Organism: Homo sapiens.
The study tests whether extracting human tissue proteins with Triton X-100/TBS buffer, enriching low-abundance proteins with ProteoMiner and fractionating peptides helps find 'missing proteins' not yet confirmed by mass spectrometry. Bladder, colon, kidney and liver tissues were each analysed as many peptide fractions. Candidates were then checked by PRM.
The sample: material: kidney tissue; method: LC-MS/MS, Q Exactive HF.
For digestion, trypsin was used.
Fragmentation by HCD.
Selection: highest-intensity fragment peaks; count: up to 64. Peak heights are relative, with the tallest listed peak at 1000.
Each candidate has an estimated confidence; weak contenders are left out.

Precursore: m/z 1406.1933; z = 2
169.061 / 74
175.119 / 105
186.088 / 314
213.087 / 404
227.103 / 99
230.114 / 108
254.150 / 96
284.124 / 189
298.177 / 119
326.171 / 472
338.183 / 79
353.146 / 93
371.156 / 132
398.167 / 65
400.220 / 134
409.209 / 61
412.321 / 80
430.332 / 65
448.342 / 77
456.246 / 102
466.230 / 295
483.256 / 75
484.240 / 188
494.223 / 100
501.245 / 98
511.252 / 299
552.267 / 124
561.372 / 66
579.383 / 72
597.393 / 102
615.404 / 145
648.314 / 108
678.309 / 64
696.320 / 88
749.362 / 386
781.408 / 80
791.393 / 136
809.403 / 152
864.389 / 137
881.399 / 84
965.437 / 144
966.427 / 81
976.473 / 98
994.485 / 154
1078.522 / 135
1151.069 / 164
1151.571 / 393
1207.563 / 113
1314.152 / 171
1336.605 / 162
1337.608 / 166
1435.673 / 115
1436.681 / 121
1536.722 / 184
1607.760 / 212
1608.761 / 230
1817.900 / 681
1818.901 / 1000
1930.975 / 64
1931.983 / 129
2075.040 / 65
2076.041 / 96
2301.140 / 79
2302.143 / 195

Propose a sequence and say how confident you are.
GQPDLPEGSLPIATVEELTDTFYYR - 99%

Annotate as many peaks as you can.
169.06 [b2-NH3] | 175.12 [y1] | 186.09 [b2] | 284.12 [internal-PEG] | 298.18 [internal-SLP] | 326.17 [internal-PDL] | 338.18 [y2] | 371.16 [internal-PEGS] | 398.17 [b4] | 483.26 [a5] | 484.24 [internal-PEGSL] | 494.22 [b5-NH3] | 501.25 [y3] | 511.25 [b5] | 552.27 [internal-PDLPE] | 648.31 [y4] | 749.36 [y5] | 864.39 [y6] | 881.40 [b9] | 965.44 [y7] | 976.47 [b10-H2O] | 994.49 [b10] | 1078.52 [y8] | 1151.07 [y20++] | 1151.57 [y20++ iso1] | 1207.56 [y9] | 1336.61 [y10] | 1337.61 [y10 iso1] | 1435.67 [y11] | 1436.68 [y11 iso1] | 1536.72 [y12] | 1607.76 [y13] | 1608.76 [y13 iso1] | 1817.90 [y15] | 1818.90 [y15 iso1] | 1930.98 [y16] | 1931.98 [y16 iso1] | 2075.04 [y18] | 2076.04 [y18 iso1] | 2301.14 [y20] | 2302.14 [y20 iso1]

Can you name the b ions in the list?
b2, b4, b5, b9 and b10.

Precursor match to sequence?
theoretical_mz=1406.1898; error=+2.5 ppm.

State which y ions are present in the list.
y1, y2, y3, y4, y5, y6, y7, y8, y9, y10, y11, y12, y13, y15, y16, y18 and y20.

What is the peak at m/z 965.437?
The m/z 965.437 peak is y7, meaning the last 7 residues (TDTFYYR), charge 1+.